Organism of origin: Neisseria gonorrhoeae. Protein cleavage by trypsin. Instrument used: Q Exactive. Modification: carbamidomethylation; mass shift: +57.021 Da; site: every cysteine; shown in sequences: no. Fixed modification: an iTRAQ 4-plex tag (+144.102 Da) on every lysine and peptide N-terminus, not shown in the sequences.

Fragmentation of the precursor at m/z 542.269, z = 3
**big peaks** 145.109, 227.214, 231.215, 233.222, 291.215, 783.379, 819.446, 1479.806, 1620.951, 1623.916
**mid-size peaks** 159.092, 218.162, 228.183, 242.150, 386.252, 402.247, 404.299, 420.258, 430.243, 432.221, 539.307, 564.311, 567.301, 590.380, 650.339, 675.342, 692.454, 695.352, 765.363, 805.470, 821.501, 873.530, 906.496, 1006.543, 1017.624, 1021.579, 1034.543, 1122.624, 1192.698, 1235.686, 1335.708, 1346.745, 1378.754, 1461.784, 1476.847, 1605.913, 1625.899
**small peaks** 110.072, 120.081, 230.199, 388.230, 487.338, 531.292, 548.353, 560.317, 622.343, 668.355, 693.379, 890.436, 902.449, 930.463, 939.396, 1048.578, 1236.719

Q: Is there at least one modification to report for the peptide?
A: None to report.

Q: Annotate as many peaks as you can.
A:
291.215	y1+ +K
420.258	y2+ +E
564.311	y4+ +GS
695.352	y5+ +M
430.243	b3+ +VEG
567.301	b4+ +H
668.355	b5+ +T
783.379	b6+ +D
650.339	b5-H2O+
765.363	b6-H2O+
402.247	a3+
539.307	a4+
110.072	imm H
120.081	imm F
145.109	whole tag

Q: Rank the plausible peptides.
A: VEGHTDFMGSEK (prob. 99%)
Looks chimeric with: TADKDSQWLK, 3+, precursor 541.97. Ions: y2+ 404.299, b3+ 432.221, y3+ 590.380, y5+ 805.470, b5+ 819.446, b7+ 1034.543, y7+ 1192.698, y9+ 1378.754